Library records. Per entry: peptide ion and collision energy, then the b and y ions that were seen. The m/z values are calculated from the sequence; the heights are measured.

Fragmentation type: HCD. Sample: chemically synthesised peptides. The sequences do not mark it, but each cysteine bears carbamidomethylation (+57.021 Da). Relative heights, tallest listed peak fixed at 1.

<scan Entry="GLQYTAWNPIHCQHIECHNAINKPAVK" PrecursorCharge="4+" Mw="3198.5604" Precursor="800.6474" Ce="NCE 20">
<mz>147.113 171.113 299.171 414.271 462.235 563.282 626.335 634.320 640.317 749.339 756.049 785.367 787.353 794.064 811.032 815.928 848.727 856.090 879.769 913.452 961.790 967.806 985.469 1010.492 1028.502 1123.505 1133.570</mz>
<intensity>0.049 0.234 0.558 0.048 0.159 0.095 0.064 0.095 0.042 0.089 0.202 0.118 0.081 0.318 0.071 0.041 0.042 0.650 0.583 0.954 0.068 1.000 0.047 0.249 0.059 0.043 0.076</intensity>
<ann>"y1" "b2" "b3" "y4" "b4" "b5" "y11++" "b6" "y16+++" "b18+++" "y19+++" "b13++" "b19+++" "y20+++" "b20+++" "y14++" "b21+++" "y21+++" "y22+++" "y23+++" "b24+++" "y24+++" "b25+++" "y25+++" "y17++" "b18++" "y19++"</ann>
</scan>

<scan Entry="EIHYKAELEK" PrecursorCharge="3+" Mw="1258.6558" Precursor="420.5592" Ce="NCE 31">
<mz>147.113 243.134 276.155 359.211 380.193 389.239 436.219 440.742 509.272 518.282 557.282 565.814 589.319 671.351 717.414 742.388 880.477</mz>
<intensity>0.993 0.140 0.198 0.219 0.197 0.369 0.193 0.366 1.000 0.521 0.296 0.211 0.521 0.124 0.166 0.095 0.251</intensity>
<ann>"y1" "b2" "y2" "y6++" "b3" "y3" "b7++" "y7++" "y8++" "y4" "b9++" "y9++" "y5" "b5" "y6" "b6" "y7"</ann>
</scan>

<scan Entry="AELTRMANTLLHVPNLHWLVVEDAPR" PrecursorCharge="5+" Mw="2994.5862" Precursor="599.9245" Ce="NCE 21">
<mz>136.589 172.108 201.087 229.622 272.172 286.164 294.143 314.171 343.209 343.677 351.684 387.202 393.211 415.219 444.224 445.579 451.243 458.236 484.266 494.748 515.944 516.617 542.793 548.967 551.290 571.320 587.278 594.653 632.348 638.012 667.864 670.042 676.361 686.347 702.360 703.725 725.895 737.733 741.739 765.418 770.756 773.412 774.422 785.415 803.779 809.099 822.946 846.793 885.135 887.985 891.476 898.499 1084.579</mz>
<intensity>0.011 0.020 1.000 0.060 0.304 0.030 0.094 0.081 0.255 0.176 0.019 0.078 0.015 0.015 0.023 0.013 0.053 0.655 0.060 0.026 0.051 0.016 0.042 0.025 0.017 0.100 0.653 0.056 0.062 0.062 0.020 0.038 0.088 0.241 0.014 0.043 0.057 0.400 0.163 0.091 1.000 0.227 0.092 0.123 0.318 0.016 0.021 0.051 0.065 0.019 0.024 0.044 0.012</intensity>
<ann>"y2++" "y3++" "b2" "y4++" "y2" "b5++" "y5++" "b3" "y3" "y6++" "b6++" "b7++" "y7++" "b4" "b8++" "y11+++" "b12+++" "y4" "b13+++" "b9++" "y13+++" "b14+++" "y9++" "y14+++" "b10++" "b5" "y5" "y15+++" "y16+++" "b17+++" "y11++" "y17+++" "b12++" "y6" "b6" "y18+++" "b13++" "b19+++" "y19+++" "y20+++" "b20+++" "y13++" "b14++" "y7" "b21+++" "y21+++" "y14++" "b22+++" "b23+++" "b16++" "y15++" "y8" "y9"</ann>
</scan>

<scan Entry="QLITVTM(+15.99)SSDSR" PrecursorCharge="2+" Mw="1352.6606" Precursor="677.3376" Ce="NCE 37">
<mz>175.119 242.150 262.151 349.642 355.234 377.178 400.166 449.700 456.282 464.210 500.224 551.242 555.350 698.277 799.325 898.393 999.441 1112.525 1225.609</mz>
<intensity>0.109 0.459 1.000 0.005 0.200 0.033 0.030 0.006 0.020 0.065 0.005 0.205 0.005 0.104 0.358 0.134 0.267 0.124 0.011</intensity>
<ann>"y1" "b2" "y2" "y6++" "b3" "y3" "y7++" "y8++" "b4" "y4" "y9++" "y5" "b5" "y6" "y7" "y8" "y9" "y10" "y11"</ann>
</scan>

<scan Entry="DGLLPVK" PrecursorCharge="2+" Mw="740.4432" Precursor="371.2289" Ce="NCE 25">
<mz>147.113 173.056 228.663 246.181 285.205 286.140 313.715 343.234 399.224 456.318 496.277 569.402 626.424</mz>
<intensity>0.231 0.153 0.039 0.078 0.018 0.312 0.012 1.000 0.020 0.875 0.012 0.199 0.109</intensity>
<ann>"y1" "b2" "y4++" "y2" "y5++" "b3" "y6++" "y3" "b4" "y4" "b5" "y5" "y6"</ann>
</scan>

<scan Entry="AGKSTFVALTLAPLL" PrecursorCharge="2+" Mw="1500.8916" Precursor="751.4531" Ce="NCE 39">
<mz>129.066 132.102 245.186 257.161 342.239 344.193 346.192 381.711 413.276 445.241 488.777 545.319 592.309 629.364 691.377 762.414 875.499 976.546 1089.630 1160.667</mz>
<intensity>0.018 0.065 0.628 0.129 1.000 0.114 0.034 0.089 0.092 0.072 0.049 0.015 0.163 0.018 0.240 0.283 0.088 0.066 0.017 0.021</intensity>
<ann>"b2" "y1" "y2" "b3" "y3" "b4" "b7++" "b8++" "y4" "b5" "b10++" "b11++" "b6" "b13++" "b7" "b8" "b9" "b10" "b11" "b12"</ann>
</scan>

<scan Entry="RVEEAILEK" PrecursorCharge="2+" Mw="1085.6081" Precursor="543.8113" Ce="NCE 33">
<mz>147.113 276.155 293.153 349.695 385.219 389.239 502.324 514.262 573.361 585.299 698.383 702.403 811.467 831.446 930.514 940.510</mz>
<intensity>0.541 0.259 0.014 0.022 0.021 0.153 0.019 0.133 0.014 0.477 1.000 0.019 0.649 0.012 0.022 0.474</intensity>
<ann>"y1" "y2" "b5++" "b6++" "b3" "y3" "y4" "b4" "y5" "b5" "b6" "y6" "b7" "y7" "y8" "b8"</ann>
</scan>

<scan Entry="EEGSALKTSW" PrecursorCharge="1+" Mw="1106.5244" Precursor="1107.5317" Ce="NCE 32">
<mz>205.097 259.092 292.129 316.114 393.177 403.146 474.183 521.272 587.267 634.356 705.393 715.362 816.410 849.446 903.442 978.489</mz>
<intensity>0.129 0.108 0.090 0.119 0.085 0.123 0.499 1.000 0.362 0.303 0.055 0.159 0.843 0.128 0.338 0.069</intensity>
<ann>"y1" "b2" "y2" "b3" "y3" "b4" "b5" "y4" "b6" "y5" "y6" "b7" "b8" "y8" "b9" "y9"</ann>
</scan>

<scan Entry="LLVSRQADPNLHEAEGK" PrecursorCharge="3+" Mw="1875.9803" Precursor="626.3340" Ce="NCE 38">
<mz>147.113 204.134 227.175 326.244 333.177 335.661 392.203 404.214 413.276 442.253 449.225 490.780 497.751 533.257 547.801 569.377 670.315 672.873 697.436 737.394 772.913 776.379 783.400 825.913 882.455 883.500 897.442 994.495 1094.595 1207.679</mz>
<intensity>0.158 0.452 0.262 0.023 0.073 0.092 0.014 0.262 0.012 0.012 0.021 0.014 0.128 0.273 0.011 0.071 0.312 0.024 0.037 0.042 0.022 0.030 0.113 0.064 0.073 1.000 0.088 0.144 0.172 0.085</intensity>
<ann>"y1" "y2" "b2" "b3" "y3" "y6++" "y7++" "y4" "b4" "b8++" "y8++" "b9++" "y9++" "y5" "b10++" "b5" "y6" "b12++" "b6" "b13++" "b14++" "y14++" "y7" "y15++" "y16++" "b8" "y8" "y9" "b10" "b11"</ann>
</scan>